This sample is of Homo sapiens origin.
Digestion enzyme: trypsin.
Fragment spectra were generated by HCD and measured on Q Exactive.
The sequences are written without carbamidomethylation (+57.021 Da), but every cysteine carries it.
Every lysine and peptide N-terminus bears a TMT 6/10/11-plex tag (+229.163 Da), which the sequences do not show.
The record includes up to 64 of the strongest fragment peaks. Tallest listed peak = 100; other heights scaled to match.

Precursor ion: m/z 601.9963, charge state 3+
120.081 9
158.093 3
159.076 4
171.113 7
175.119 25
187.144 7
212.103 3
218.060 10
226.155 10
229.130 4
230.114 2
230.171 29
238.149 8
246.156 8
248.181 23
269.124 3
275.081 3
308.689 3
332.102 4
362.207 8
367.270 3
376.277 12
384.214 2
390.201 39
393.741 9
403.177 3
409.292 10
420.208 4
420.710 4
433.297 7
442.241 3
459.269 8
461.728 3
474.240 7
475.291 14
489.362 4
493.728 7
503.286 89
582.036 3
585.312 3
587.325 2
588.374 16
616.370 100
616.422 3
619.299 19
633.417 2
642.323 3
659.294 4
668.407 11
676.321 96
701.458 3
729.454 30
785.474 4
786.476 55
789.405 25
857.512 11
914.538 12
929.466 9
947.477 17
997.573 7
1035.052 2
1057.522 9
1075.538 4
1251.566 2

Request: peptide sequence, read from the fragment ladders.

Since the precursor at m/z 601.9963 has charge 3+, its neutral mass is 1802.967 Da.

y ions read from the C-terminal end; the starting point is water plus a proton (19.018):
y1 175.119: +156.101 = R
y2 246.156: +71.037 = A
y4 459.269: +213.113 = possibly G + R, or N + V
y5 619.299: +160.030 = C(+57.02)
y6 676.321: +57.022 = G
y7 789.405: +113.084 = L/I
y9 947.477: +158.072 = possibly A + S, or G + T
y? 1075.538: +128.061 = possibly Q, or A + G
Step from the last y ion to MH+: 728.44 = an unresolved gap

b series | from N-terminus | start H+ (1.007):
b1 390.201: +389.194 = C(+57.02) with the terminal +229.16
b2 503.286: +113.085 = L/I
b3 616.370: +113.084 = L/I
b4 729.454: +113.084 = L/I
b5 786.476: +57.022 = G
b6 857.512: +71.036 = A
b7 914.538: +57.026 = G

From b 914.538, y 789.405 and the neutral mass: 101.04 = T

Reading, N- to C-terminus: CLLLGAGTLGC{213.113}AR (unresolved stretches are given as masses). Each L may be isoleucine.

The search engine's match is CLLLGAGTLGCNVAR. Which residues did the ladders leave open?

NV weighs 213.111, for the gap of 213.113.
Its calculated mass is 1802.970 Da, and the precursor gives 1802.967.

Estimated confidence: 99%
Peak assignments:
| m/z | ion |
|---|---|
| 616.370 | b3 |
| 676.321 | y6 |
| 503.286 | b2 |
| 786.476 | b5 |
| 390.201 | b1 |
| 729.454 | b4 |
| 230.171 | cleaved tag |
| 789.405 | y7 |
| 175.119 | y1 |
| 619.299 | y5 |
| 947.477 | y9 |
| 588.374 | a3 |
| 475.291 | a2 |
| 914.538 | b7 |
| 857.512 | b6 |
| 218.060 | GC internal |
| 1057.522 | y11-H2O |
| 929.466 | y9-H2O |
| 246.156 | y2 |
| 459.269 | y4 |
| 362.207 | a1 |
| 474.240 | y9^2+ |
| 171.113 | LG internal |
| 997.573 | b8-H2O |
| 1075.538 | y11 |
| 332.102 | GCN internal |
| 229.130 | y2-NH3 |
| 659.294 | y6-NH3 |
| 159.076 | GT internal |
| 212.103 | AGT-H2O internal |
| 275.081 | CN internal |
| 442.241 | y4-NH3 |
| 158.093 | y1-NH3 |
| 701.458 | a4 |
| 230.114 | AGT internal |